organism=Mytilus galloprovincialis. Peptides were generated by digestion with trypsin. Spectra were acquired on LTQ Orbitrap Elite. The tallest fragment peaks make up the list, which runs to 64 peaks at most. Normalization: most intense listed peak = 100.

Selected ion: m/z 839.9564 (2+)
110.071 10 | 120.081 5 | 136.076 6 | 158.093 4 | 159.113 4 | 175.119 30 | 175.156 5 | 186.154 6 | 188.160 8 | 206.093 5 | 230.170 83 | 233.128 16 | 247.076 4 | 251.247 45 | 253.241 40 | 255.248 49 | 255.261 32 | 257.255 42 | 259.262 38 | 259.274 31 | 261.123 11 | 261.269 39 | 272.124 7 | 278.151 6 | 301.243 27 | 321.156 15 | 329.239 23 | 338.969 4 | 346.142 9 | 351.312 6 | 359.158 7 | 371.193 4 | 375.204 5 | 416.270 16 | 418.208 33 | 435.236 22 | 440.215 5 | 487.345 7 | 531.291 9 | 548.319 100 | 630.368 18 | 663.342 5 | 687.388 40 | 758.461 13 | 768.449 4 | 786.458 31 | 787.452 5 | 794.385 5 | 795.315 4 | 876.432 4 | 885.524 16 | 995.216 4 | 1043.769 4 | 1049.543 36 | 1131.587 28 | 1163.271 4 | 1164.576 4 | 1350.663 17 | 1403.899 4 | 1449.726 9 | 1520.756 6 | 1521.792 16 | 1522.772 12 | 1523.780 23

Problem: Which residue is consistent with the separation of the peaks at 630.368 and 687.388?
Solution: Taking the difference yields 57.020, in agreement with glycine (G), residue mass 57.021.

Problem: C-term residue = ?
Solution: Arginine, symbol R.

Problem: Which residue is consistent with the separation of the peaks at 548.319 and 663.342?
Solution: Between the peaks lies a gap of 115.023, matching aspartate (D), for which the residue mass is 115.027.

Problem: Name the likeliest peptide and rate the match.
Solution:
1. [TMT6plex]-VSVDGVVMDLPYR, high

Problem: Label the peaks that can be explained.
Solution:
136.076 immonium Y
158.093 y1-NH3
175.119 y1
230.170 tag ion
233.128 int(PY-CO)
247.076 int(MD)
261.123 int(PY)
272.124 int(VDG)
301.243 a1
321.156 y2-NH3
329.239 b1
346.142 int(VMD)
359.158 int(SVDG)
371.193 int(VDGV)
416.270 b2
418.208 y3-NH3
435.236 y3
487.345 a3
531.291 y4-NH3
548.319 y4
630.368 b4
663.342 y5
687.388 b5
758.461 a6
768.449 b6-H2O
786.458 b6
794.385 y6
876.432 y7-NH3
885.524 b7
1049.543 y9
1131.587 b9
1164.576 y10
1350.663 y12

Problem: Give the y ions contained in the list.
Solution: y1, y3, y4, y5, y6, y9, y10 and y12.